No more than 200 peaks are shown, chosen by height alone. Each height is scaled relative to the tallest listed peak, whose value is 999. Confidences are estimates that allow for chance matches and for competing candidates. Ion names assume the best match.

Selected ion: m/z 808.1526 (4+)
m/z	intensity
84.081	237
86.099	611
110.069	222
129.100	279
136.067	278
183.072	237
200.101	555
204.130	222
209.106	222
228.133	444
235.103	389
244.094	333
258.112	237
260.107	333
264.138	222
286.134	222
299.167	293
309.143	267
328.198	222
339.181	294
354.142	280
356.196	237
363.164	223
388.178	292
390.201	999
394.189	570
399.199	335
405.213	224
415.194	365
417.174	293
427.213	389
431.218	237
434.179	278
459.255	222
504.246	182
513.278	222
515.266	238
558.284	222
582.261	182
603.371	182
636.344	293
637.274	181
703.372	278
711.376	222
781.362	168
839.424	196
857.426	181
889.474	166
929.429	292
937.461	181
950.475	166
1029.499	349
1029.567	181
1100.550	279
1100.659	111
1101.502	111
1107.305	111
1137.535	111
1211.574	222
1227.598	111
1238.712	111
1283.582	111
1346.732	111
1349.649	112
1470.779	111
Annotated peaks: y4 (390.201); y6 +FV (636.344); y11 (1029.499); y11++ (515.266); y12 +A (1100.550); b2 +AQ (200.101); b3 +V (299.167); b6 +QYL (703.372); y13-NH3 (1211.574); b2-NH3 (183.072); internal DAG (244.094); internal QYL (405.213); imm(K-NH3) (84.081); imm(H) (110.069)
Top hit: AQVQYLVDGLEEIGVVC(cam)QQAGGHAAFVDAGK
P(correct): 60%

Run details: The sample was taken from Escherichia coli. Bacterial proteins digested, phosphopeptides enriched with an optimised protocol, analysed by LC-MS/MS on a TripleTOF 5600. Sample details: extract: phosphopeptide enrichment. Digestion enzyme: trypsin. The peptides were measured on TripleTOF 5600.